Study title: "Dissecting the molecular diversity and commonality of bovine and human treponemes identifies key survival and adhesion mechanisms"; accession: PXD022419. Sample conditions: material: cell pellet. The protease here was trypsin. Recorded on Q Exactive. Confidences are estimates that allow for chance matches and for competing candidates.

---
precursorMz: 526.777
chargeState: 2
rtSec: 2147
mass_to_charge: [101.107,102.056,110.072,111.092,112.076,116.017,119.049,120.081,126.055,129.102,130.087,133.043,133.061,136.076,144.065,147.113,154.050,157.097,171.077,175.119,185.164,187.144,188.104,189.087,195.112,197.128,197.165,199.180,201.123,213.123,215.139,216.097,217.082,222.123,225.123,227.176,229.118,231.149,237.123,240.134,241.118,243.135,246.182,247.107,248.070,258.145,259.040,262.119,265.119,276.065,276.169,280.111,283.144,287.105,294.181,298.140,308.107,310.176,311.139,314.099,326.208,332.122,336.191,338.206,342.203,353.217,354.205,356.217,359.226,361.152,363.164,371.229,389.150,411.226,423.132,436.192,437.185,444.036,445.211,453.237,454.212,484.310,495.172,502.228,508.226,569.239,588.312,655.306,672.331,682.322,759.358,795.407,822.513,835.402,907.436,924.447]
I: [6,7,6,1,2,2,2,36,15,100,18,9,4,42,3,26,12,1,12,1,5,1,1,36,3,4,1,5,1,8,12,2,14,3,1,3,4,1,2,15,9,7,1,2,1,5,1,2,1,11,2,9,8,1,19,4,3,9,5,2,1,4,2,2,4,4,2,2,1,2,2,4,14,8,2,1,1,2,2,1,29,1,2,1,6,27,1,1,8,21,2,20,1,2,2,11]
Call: KEIIDC[Carbamidomethyl]FK, probability 99%
Chemical formula: C47H77N11O14S | Monoisotopic mass: 1051.5372 Da | Intensity explained: 54% | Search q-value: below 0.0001 | Source protein: Transcription elongation factor GreA (greA, A0A0B7GV08) | Position in protein: 261-268 | Neutral mass: 1051.539 Da
Fragment annotation: 101.107: a1, 102.056: Imm-E, 120.081: Imm-F, 129.102: y1-H2O, 130.087: y1-NH3, 133.043: Imm-C(cam), 147.113: y1, 240.134: b2-H2O, 241.118: b2-NH3, 258.145: b2, 276.169: y2-H2O, 294.181: y2, 338.206: internal EII-H2O, 342.203: internal IID, 353.217: b3-H2O, 354.205: b3-NH3, 356.217: internal EII, 371.229: b3, 389.150: internal IDC[Carbamidomethyl], 423.132: internal DC[Carbamidomethyl]F, 437.185: y3-NH3, 445.211: b7-NH3^2, 454.212: y3, 484.310: b4, 569.239: y4, 682.322: y5, 795.407: y6, 924.447: y7